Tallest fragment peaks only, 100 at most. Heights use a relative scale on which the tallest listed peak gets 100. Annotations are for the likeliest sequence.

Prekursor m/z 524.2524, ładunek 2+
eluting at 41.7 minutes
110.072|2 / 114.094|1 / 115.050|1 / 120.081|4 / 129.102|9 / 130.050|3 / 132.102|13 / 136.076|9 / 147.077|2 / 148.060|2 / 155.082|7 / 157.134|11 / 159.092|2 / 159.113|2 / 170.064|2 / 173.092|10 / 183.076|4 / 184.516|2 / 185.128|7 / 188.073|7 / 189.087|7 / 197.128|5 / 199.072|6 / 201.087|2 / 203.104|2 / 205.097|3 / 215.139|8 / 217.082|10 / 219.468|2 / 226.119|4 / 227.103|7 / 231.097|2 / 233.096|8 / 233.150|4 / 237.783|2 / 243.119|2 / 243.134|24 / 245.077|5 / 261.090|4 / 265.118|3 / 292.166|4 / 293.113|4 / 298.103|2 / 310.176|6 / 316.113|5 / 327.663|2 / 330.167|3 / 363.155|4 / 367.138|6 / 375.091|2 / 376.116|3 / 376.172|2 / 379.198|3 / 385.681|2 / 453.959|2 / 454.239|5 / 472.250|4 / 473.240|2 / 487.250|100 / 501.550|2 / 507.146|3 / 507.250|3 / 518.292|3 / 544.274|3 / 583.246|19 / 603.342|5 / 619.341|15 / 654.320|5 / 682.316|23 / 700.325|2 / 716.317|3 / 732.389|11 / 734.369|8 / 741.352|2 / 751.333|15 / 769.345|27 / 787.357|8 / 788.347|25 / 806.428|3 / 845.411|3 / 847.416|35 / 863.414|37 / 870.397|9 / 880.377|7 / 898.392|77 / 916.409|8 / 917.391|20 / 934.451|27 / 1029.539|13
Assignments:
| m/z | ion |
|---|---|
| 132.102 | y1+ |
| 173.092 | a2+ |
| 183.076 | b2-H2O+ |
| 201.087 | b2+ |
| 243.134 | y2-H2O+ |
| 298.103 | b3-H2O+ |
| 316.113 | b3+ |
| 330.167 | y3-H2O+ |
| 472.250 | internal-ERVS |
| 583.246 | b5-H2O+ |
| 603.342 | y5+ |
| 682.316 | b6-H2O+ |
| 700.325 | b6+ |
| 732.389 | y6+ |
| 769.345 | b7-H2O+ |
| 787.357 | b7+ |
| 847.416 | y7+ |
| 898.392 | b8-H2O+ |
| 916.409 | b8+ |
Sequence: EADERVSEL
Estimated probability: 70%
Also possible: EADREVSEI 25%
Different peptides fit this precursor.
Neutral mass: 1046.490 Da

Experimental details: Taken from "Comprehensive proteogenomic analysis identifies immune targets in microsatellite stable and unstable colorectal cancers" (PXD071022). The sample comes from Homo sapiens. The sample: material: primary tumor tissue (large intestine); clinical group: colorectal adenocarcinoma; extract: HLA class I peptides (W6/32 immunoprecipitation). Protease: none. These spectra were measured on Orbitrap Ascend.